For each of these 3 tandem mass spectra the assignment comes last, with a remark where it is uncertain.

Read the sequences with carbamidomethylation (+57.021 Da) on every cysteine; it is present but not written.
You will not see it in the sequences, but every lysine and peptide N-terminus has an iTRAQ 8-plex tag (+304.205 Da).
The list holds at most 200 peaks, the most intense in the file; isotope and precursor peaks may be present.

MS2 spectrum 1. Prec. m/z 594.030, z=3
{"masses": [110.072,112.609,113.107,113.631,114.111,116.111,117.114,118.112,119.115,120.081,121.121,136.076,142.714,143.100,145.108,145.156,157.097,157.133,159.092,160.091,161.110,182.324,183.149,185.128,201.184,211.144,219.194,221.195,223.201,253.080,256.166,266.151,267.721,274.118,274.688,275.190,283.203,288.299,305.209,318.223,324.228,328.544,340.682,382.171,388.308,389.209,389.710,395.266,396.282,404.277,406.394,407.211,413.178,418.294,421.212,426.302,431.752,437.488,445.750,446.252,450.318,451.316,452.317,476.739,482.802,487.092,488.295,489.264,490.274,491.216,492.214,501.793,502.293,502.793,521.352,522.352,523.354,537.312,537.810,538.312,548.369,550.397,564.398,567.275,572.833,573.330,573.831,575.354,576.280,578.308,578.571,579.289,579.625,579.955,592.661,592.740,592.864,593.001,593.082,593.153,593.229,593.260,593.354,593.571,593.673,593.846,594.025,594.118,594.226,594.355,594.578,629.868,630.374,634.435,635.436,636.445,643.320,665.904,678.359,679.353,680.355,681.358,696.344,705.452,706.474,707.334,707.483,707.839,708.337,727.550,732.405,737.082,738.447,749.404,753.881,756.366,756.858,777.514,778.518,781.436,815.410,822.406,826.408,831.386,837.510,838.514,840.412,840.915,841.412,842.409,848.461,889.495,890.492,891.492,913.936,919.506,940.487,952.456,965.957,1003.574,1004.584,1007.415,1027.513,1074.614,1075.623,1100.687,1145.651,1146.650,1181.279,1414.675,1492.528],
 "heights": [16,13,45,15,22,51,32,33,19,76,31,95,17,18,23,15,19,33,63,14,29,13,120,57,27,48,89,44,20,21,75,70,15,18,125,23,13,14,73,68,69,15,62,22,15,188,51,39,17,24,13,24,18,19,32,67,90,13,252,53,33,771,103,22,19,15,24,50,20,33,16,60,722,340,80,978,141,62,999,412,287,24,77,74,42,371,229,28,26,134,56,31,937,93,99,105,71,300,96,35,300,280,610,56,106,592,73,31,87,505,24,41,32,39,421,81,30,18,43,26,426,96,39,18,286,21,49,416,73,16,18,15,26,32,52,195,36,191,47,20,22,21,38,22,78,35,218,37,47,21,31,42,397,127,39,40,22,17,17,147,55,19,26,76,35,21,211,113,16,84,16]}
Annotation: 451.316 -> y1 +K; 522.352 -> y2 +A; 635.436 -> y3 +L; 318.223 -> y3^2+; 706.474 -> y4 +A; 777.514 -> y5 +A; 567.275 -> b2 +DM[Oxidation]; 680.355 -> b3 +I; 890.492 -> b5 +PI; 1003.574 -> b6 +L; 1074.614 -> b7 +A; 1145.651 -> b8 +A; 256.166 -> LAA internal; 324.228 -> IPI internal; 395.266 -> PILA internal; 305.209 -> tag ion; 113.107 -> reporter; 114.111 -> reporter; 116.111 -> reporter; 117.114 -> reporter; 118.112 -> reporter; 119.115 -> reporter; 121.121 -> reporter; 452.317 -> y1 isotope; 523.354 -> y2 isotope; 636.445 -> y3 isotope; 681.358 -> b3 isotope; 707.483 -> y4 isotope; 778.518 -> y5 isotope; 891.492 -> b5 isotope; 1004.584 -> b6 isotope; 1075.623 -> b7 isotope; 1146.650 -> b8 isotope
Top candidate: DM[Oxidation]IPILAALAK (0.99)
Theoretical neutral mass: 1779.0790 Da

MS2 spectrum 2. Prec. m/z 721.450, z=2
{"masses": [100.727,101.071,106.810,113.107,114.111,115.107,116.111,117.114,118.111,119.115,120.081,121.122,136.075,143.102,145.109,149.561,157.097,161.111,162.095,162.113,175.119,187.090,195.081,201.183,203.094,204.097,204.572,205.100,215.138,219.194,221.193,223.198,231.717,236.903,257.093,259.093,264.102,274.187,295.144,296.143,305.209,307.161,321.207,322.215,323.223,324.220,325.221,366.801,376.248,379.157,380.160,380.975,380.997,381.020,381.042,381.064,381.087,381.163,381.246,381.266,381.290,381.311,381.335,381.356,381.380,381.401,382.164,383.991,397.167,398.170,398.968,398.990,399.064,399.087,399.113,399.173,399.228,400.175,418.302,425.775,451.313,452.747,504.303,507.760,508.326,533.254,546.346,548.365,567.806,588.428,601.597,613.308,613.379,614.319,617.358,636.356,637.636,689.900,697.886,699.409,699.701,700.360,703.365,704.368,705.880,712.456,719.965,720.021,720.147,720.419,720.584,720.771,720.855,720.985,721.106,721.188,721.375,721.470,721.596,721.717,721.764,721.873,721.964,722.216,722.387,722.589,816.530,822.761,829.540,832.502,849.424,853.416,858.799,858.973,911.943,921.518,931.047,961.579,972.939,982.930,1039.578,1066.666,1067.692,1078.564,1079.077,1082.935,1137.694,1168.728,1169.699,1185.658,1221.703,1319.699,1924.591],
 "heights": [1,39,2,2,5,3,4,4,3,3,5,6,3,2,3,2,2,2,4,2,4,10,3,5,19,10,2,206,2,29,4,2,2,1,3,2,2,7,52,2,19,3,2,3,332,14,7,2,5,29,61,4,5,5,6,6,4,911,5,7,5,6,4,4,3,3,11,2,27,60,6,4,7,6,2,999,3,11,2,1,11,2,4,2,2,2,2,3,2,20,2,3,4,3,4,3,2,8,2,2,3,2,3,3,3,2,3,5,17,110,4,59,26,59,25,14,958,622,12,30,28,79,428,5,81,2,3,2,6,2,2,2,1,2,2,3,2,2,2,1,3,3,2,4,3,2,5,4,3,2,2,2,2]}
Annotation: 175.119 -> y1 +R; 274.187 -> y2 +V; 613.379 -> y5 +PIE; 1066.666 -> y9; 376.248 -> b1 +A; 504.303 -> b2 +Q; 829.540 -> b5 +LVI; 1168.728 -> b8 +PIE; 712.456 -> precursor-H2O^2+; 101.071 -> Q immonium; 113.107 -> reporter; 114.111 -> reporter; 115.107 -> reporter; 116.111 -> reporter; 117.114 -> reporter; 118.111 -> reporter; 119.115 -> reporter; 121.122 -> reporter
Top candidate: AQLVIPIEVR (0.60)

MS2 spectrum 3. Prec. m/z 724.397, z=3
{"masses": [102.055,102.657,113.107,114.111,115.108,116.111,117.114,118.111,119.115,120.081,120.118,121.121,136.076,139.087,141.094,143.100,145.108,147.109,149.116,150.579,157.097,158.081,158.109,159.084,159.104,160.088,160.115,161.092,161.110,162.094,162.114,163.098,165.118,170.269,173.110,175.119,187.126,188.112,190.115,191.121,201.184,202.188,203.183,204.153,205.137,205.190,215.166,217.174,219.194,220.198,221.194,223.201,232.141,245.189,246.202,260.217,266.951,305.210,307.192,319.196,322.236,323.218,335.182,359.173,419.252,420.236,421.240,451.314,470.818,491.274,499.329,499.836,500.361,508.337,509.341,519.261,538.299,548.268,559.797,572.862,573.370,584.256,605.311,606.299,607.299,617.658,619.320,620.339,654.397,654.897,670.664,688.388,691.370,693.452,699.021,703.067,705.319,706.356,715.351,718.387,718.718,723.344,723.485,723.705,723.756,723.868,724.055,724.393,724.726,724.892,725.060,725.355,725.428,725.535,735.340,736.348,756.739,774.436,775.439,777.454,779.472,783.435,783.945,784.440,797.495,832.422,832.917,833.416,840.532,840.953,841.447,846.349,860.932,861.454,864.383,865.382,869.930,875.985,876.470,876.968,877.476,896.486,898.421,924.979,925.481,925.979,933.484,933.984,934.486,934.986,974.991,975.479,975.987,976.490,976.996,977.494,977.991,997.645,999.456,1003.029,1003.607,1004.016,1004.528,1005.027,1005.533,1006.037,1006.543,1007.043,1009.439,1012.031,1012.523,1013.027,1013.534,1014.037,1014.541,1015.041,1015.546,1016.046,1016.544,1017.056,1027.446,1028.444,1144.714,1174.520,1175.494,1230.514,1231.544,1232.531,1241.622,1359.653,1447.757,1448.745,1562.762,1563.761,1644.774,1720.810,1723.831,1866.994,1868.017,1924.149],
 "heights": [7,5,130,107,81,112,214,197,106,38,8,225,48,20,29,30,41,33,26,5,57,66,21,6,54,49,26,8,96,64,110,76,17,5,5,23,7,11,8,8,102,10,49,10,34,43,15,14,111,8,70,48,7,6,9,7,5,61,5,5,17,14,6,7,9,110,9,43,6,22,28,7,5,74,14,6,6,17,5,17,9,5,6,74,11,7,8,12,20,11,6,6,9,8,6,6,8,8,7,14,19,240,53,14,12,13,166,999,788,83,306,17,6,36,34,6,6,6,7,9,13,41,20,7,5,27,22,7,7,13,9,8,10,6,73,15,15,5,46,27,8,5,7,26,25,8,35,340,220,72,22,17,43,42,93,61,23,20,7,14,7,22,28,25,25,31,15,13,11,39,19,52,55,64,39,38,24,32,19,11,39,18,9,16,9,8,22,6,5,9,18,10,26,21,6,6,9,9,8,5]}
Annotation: 451.314 -> y1 +K; 508.337 -> y2 +G; 470.818 -> y3^2+ +K; 997.645 -> y4 +G; 499.329 -> y4^2+; 1144.714 -> y5 +F; 572.862 -> y5^2+; 654.397 -> y6^2+ +Y; 783.435 -> y8^2+ +EE; 840.953 -> y9^2+ +D; 876.470 -> y10^2+ +A; 420.236 -> b1 +D; 491.274 -> b2 +A; 606.299 -> b3 +D; 735.340 -> b4 +E; 864.383 -> b5 +E; 1027.446 -> b6 +Y; 1174.520 -> b7 +F; 1231.544 -> b8 +G; 832.422 -> b9^2+ +K; 860.932 -> b10^2+ +G; 774.436 -> y8-H2O^2+; 1009.439 -> b6-H2O; 999.456 -> a6; 718.387 -> precursor-H2O^3+; 724.393 -> precursor^3+; 102.055 -> E immonium; 136.076 -> Y immonium; 305.210 -> tag ion; 113.107 -> reporter; 114.111 -> reporter; 115.108 -> reporter; 116.111 -> reporter; 117.114 -> reporter; 118.111 -> reporter; 119.115 -> reporter; 120.118 -> reporter; 121.121 -> reporter; 421.240 -> b1 isotope; 509.341 -> y2 isotope; 607.299 -> b3 isotope; 654.897 -> y6^2+ isotope; 718.718 -> precursor-H2O^3+ isotope; 724.726 -> precursor^3+ isotope; 725.060 -> precursor^3+ 2nd isotope; 736.348 -> b4 isotope; 832.917 -> b9^2+ isotope; 833.416 -> b9^2+ 2nd isotope; 841.447 -> y9^2+ isotope; 865.382 -> b5 isotope; 876.968 -> y10^2+ isotope; 877.476 -> y10^2+ 2nd isotope; 1028.444 -> b6 isotope
Top candidate: DADEEYFGKGK (0.99)
Theoretical neutral mass: 2170.1674 Da

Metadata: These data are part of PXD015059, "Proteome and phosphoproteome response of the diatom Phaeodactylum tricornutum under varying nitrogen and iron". Taxon: Phaeodactylum tricornutum. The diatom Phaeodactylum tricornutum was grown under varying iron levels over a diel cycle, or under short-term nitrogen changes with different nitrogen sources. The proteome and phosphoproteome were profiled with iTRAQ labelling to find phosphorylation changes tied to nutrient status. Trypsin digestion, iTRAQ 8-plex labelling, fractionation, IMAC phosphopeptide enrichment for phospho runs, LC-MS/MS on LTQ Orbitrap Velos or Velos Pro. Peptides were produced with trypsin as the protease. The spectra were recorded on LTQ Orbitrap Velos.